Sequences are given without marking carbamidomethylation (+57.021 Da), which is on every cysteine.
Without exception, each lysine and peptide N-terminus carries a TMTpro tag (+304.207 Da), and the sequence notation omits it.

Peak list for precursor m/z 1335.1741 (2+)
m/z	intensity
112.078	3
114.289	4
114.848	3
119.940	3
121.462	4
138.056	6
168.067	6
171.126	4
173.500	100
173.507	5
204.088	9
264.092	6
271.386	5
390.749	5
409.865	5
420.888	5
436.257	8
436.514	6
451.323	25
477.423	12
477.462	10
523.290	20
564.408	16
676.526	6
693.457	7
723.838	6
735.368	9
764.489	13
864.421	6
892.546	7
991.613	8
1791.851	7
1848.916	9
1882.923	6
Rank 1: MSPDEGQEELEEVQAELK
Probability: 99%
Alternatives: n/a
PTMs: only the fixed ones; Calculated mass: 2668.3399 Da; Explained intensity: 34%; Bonds covered: 10 of 17; Residues whose order the peaks leave open: P3-D4, G6-E12
Peak labels: 451.323 is y1+, 564.408 is y2+, 693.457 is y3+, 764.489 is y4+, 892.546 is y5+, 991.613 is y6+, 436.257 is b1+, 523.290 is b2+, 735.368 is b4+, 864.421 is b5+

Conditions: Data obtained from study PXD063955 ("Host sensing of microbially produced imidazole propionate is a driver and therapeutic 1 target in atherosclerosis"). The sample under study is from Mus musculus. Protease: trypsin. Run on Orbitrap Fusion, fragmented with HCD.